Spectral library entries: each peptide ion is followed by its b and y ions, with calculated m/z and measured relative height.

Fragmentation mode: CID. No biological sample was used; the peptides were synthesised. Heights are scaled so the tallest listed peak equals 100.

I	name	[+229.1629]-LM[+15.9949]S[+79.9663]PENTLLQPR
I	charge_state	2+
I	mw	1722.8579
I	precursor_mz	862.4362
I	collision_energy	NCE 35
# Peak m/z|Intensity [%]|ion
272.172|5|y2
343.254|6|b1
400.230|7|y3
490.290|5|b2
513.314|5|y4
617.795|2|y10²⁺
626.398|5|y5
657.288|3|b3
727.446|8|y6
754.341|1|b4
841.489|15|y7
883.383|6|b5
970.532|1|y8
997.426|5|b6
1067.584|100|y9
1211.558|1|b8
1234.583|3|y10
1324.642|6|b9
1381.618|3|y11
1452.701|11|b10
1549.753|2|b11

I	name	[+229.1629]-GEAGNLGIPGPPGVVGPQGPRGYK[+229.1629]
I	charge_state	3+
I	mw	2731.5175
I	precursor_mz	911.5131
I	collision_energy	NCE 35
# Peak m/z|Intensity [%]|ion
376.276|4|y1
416.234|6|b2
453.772|2|y6²⁺
487.271|4|b3
539.339|2|y2
544.293|3|b4
566.327|3|y8²⁺
594.838|10|y9²⁺
596.361|3|y3
644.372|4|y10²⁺
658.336|17|b5
693.906|2|y11²⁺
722.417|2|y12²⁺
752.462|2|y4
770.943|4|y13²⁺
771.420|18|b6
819.470|27|y14²⁺
828.441|60|b7
847.981|15|y15²⁺
849.514|2|y5
896.507|100|y16²⁺
941.525|83|b8
953.049|9|y17²⁺
981.560|12|y18²⁺
1034.594|1|y7
1038.102|4|y19²⁺
1038.578|5|b9
1069.089|2|b21²⁺
1095.123|3|y20²⁺
1095.600|11|b10
1097.600|1|b22²⁺
1123.634|7|y21²⁺
1131.647|5|y8
1159.153|10|y22²⁺
1179.132|2|b23²⁺
1188.669|15|y9
1223.674|1|y23²⁺
1287.737|26|y10
1289.705|12|b12
1386.806|1|y11
1443.827|2|y12
1445.795|2|b14
1540.880|5|y13
1544.863|2|b15
1637.932|4|y14
1694.954|2|y15
1792.007|12|y16

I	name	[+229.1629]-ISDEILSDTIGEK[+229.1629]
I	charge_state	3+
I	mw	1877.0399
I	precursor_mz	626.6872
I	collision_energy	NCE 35
# Peak m/z|Intensity [%]|ion
376.276|26|y1
489.769|1|y7²⁺
505.318|28|y2
545.313|3|b3
546.311|1|y8²⁺
562.340|100|y3
602.853|36|y9²⁺
674.356|1|b4
675.424|6|y4
776.472|1|y5
787.440|9|b5
900.524|10|b6
987.556|3|b7
1102.583|1|b8
1203.631|1|b9

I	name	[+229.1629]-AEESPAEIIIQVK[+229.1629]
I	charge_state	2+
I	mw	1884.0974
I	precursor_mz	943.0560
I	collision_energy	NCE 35
# Peak m/z|Intensity [%]|ion
301.207|14|b1
376.276|80|y1
430.250|55|b2
471.831|1|y6²⁺
475.344|54|y2
559.292|100|b3
571.871|2|y8²⁺
603.403|78|y3
620.397|3|y9²⁺
646.325|83|b4
663.913|2|y10²⁺
716.487|65|y4
728.435|1|y11²⁺
743.377|6|b5
792.956|2|y12²⁺
814.414|30|b6
829.571|43|y5
1056.541|54|b8
1071.698|7|y7
1142.735|6|y8
1169.625|49|b9
1239.787|51|y9
1282.709|34|b10
1326.819|28|y10
1410.768|23|b11
1455.862|9|y11
1509.836|14|b12
1584.905|6|y12